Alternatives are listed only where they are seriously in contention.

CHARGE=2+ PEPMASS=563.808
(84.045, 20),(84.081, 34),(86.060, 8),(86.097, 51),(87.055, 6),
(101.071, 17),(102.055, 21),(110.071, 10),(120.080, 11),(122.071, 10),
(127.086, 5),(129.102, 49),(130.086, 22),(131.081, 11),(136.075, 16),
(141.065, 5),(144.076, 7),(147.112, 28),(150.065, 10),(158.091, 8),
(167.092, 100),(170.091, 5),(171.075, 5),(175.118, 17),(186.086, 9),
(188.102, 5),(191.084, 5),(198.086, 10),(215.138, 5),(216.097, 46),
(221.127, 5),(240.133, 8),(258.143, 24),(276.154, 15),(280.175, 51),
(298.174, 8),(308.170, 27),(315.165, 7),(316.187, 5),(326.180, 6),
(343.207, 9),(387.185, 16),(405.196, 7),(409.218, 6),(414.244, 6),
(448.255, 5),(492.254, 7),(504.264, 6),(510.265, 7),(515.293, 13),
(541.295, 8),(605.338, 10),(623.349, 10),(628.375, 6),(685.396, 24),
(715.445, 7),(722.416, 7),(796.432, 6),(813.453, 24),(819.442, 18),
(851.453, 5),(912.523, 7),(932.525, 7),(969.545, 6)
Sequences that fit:
  H[+57.0215]ITTLVEEK - 45%
  [+57.0215]-HITTLVEEK - 45%
Protein match: 60S ribosomal protein L7a (PHATRDRAFT_23079, B7GA10)
Position in protein: 131-139
Organism: Phaeodactylum tricornutum
Neutral mass: 1125.601 Da
Ion assignments for the leading candidate:
ion	m/z
immonium E-H2O	84.045
immonium K-NH3	84.081
immonium L/I	86.097
immonium E	102.055
immonium H	110.071
y1-H2O	129.102
y1-NH3	130.086
y1	147.112
a1	167.092
int(IT)	215.138
y2-H2O	258.143
y2	276.154
a2	280.175
int(ITT-H2O)	298.174
b2	308.170
int(ITT)	316.187
y3-H2O	387.185
y3	405.196
b3	409.218
b4-H2O	492.254
y4	504.264
b4	510.265
b5-H2O	605.338
b5	623.349
b6	722.416
y7	819.442
b7	851.453
y8	932.525

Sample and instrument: The specimen is from Phaeodactylum tricornutum. Sample conditions: material: cells. Enzymatic digestion was performed using trypsin. Recorded on Q Exactive Plus.